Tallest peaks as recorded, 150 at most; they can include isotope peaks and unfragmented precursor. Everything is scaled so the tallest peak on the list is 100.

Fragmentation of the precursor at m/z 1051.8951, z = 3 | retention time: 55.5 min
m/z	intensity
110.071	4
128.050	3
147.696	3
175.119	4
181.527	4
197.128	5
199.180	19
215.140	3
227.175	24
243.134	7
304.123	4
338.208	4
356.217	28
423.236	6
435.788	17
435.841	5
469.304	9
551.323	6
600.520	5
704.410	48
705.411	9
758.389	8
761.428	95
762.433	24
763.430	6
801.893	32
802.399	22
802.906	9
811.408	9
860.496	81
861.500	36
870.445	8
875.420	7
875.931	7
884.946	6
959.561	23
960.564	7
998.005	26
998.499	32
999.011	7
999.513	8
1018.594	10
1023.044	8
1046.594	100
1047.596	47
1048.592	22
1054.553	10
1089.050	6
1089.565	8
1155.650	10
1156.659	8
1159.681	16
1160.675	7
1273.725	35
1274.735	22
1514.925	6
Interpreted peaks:
175.12,y1 +R
423.24,y3 +TF
704.41,y6 +PAL
761.43,y7 +G
860.50,y8 +V
959.56,y9 +V
1046.59,y10 +S
1159.68,y11 +I
1273.73,y12 +N
227.18,b2 +LL
356.22,b3 +E
469.30,b4 +I
1018.59,b9
1155.65,b10 +H
998.01,b18^2+
1054.55,b19^2+ +I
338.21,b3-H2O
758.39,b14-H2O^2+
801.89,b15-H2O^2+
1089.05,b20-H2O^2+
199.18,a2
197.13,internal LT-H2O
215.14,internal LT
243.13,internal LE
110.07,imm. H
705.41,y6 13C
762.43,y7 13C
763.43,y7 13C2
802.40,b15-H2O^2+ 13C
802.91,b15-H2O^2+ 13C2
861.50,y8 13C
960.56,y9 13C
998.50,b18^2+ 13C
1047.60,y10 13C
1048.59,y10 13C2
1156.66,b10 13C
1160.68,y11 13C
1274.74,y12 13C
Peptide call: LLEILAEHVHM(+15.99)SSGSFINISVVGPALTFR (secure, 99%)
Chemical formula: C143H229N37O41S | Precursor error: -1.8 ppm | Bonds covered: 14 of 28 | Protein match: Receptor-type tyrosine-protein phosphatase-like N (PTPRN, Q16849) | Order taken from the database: L5-V9, M11-I17, P24-L26, T27-F28

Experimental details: This one is from Homo sapiens. Proteins were cut into peptides with trypsin. The data were collected using HCD fragmentation.